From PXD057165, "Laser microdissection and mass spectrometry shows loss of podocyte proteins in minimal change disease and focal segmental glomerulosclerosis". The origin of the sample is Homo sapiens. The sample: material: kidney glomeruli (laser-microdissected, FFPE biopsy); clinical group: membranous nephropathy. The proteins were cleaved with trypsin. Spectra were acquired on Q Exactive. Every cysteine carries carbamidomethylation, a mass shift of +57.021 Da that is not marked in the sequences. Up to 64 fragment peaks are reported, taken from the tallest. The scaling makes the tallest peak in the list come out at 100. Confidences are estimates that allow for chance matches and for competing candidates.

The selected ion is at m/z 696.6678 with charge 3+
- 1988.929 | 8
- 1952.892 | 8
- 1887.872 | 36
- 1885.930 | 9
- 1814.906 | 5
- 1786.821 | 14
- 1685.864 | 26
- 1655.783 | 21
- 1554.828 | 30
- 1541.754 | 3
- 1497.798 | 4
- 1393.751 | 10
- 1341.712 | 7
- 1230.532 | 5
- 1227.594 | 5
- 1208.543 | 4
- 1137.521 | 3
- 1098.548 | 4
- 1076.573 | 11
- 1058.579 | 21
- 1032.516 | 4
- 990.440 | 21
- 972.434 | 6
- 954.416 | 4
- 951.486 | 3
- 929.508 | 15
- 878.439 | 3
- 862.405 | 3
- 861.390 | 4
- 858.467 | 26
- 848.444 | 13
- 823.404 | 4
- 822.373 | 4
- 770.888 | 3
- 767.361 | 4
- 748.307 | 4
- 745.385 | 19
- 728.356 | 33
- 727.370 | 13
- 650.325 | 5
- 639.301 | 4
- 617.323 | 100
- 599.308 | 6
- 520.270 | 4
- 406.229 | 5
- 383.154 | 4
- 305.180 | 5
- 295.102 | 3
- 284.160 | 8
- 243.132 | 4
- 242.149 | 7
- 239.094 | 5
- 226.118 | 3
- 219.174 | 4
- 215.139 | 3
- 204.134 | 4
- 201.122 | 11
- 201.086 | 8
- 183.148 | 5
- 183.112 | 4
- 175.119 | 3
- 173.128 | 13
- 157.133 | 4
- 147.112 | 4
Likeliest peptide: no confident match